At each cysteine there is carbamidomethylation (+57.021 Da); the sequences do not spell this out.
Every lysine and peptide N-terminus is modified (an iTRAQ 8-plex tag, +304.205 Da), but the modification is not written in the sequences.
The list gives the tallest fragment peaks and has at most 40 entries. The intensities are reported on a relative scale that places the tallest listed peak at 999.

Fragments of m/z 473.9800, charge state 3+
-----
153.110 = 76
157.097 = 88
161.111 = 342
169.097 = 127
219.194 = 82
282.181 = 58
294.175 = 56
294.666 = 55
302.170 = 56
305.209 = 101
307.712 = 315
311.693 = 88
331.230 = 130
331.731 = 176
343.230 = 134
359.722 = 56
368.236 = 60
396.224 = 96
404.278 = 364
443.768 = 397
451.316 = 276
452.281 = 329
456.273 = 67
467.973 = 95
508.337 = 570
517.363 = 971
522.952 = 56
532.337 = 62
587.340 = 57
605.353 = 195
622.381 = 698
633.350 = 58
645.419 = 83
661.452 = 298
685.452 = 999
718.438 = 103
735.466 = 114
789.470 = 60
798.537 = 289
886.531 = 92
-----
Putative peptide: VIPALNGK, probability 0.90
Molecular formula: C51[13C]14H114N16[15N]2O16 | Precursor error: +7.8 ppm | Intensity explained: 74% | Bonds covered: 6 of 7 | Precursor neutral mass: 1418.918 Da | Order taken from the database: P3-A4
Assigned peaks:
451.316  y1
508.337  y2
622.381  y3
311.693  y3^2
735.466  y4
368.236  y4^2
452.281  y6^2
404.278  b1
517.363  b2
685.452  b4
798.537  b5
605.353  y3-NH3
718.438  y4-NH3
359.722  y4-NH3^2
789.470  y5-NH3
886.531  y6-NH3
443.768  y6-NH3^2
467.973  p-H2O^3
169.097  int(PA)
282.181  int(IPA)
396.224  int(PALN)
305.209  cleaved tag

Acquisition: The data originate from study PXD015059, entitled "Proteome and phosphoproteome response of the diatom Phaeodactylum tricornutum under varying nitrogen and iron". The sample material stems from Phaeodactylum tricornutum. Sample conditions: material: cells. The protein sample was treated with trypsin for digestion. The mass spectrometer used for acquisition was LTQ Orbitrap Velos.